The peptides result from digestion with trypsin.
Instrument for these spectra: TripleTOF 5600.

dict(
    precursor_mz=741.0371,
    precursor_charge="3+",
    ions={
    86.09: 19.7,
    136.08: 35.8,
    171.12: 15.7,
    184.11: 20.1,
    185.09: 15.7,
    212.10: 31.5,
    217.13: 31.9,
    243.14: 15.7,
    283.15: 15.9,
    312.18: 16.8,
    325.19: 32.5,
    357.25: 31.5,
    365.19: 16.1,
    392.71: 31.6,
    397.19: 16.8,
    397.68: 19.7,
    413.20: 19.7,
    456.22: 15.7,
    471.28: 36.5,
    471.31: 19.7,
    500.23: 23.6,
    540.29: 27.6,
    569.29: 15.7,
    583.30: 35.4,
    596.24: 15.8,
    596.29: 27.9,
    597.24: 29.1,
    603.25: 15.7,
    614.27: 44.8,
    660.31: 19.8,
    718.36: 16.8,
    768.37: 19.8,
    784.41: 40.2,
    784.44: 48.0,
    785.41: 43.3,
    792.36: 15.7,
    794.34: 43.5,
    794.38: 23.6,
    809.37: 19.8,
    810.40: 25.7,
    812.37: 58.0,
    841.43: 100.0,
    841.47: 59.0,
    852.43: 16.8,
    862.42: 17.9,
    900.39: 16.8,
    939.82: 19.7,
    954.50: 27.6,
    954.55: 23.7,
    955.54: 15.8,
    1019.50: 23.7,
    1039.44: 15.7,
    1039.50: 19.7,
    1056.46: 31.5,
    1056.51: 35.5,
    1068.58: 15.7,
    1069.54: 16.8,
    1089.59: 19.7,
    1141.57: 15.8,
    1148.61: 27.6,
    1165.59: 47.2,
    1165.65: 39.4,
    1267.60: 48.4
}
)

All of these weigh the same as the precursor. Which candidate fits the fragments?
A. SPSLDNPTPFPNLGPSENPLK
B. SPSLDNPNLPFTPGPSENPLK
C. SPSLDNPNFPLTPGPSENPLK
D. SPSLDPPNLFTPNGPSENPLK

It is A, SPSLDNPTPFPNLGPSENPLK.

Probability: 99%
What each peak is:
mz,ion
86.09,immonium L/I
185.09,b2
357.25,y3
392.71,y7^2
456.22,internal PFPN
500.23,b5
583.30,y5-NH3
597.24,b6-NH3
614.27,b6
784.41,y7
794.38,b8-H2O
812.37,b8
841.43,y8
852.43,y16-H2O^2
1056.51,b10
1068.58,y10
1148.61,y11-NH3
1165.59,y11
1267.60,b12